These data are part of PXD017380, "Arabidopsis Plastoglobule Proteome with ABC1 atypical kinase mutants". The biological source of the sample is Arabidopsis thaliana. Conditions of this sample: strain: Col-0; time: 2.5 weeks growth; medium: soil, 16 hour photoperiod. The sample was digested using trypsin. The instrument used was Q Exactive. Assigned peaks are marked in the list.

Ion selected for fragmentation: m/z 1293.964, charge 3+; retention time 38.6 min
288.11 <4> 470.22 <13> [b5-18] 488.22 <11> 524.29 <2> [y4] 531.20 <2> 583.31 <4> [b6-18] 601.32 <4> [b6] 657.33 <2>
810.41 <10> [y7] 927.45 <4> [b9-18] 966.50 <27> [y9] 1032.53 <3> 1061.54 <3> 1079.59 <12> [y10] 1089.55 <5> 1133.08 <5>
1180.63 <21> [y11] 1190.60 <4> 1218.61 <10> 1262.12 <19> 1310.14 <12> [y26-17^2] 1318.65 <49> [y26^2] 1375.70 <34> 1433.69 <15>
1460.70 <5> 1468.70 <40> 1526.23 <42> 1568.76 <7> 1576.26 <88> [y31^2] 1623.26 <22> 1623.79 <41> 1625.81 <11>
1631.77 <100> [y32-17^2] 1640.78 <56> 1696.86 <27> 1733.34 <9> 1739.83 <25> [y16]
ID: SISEAIQTDADINSGNSGGPLLDSYGHTIGVNTATFTR, probability 60%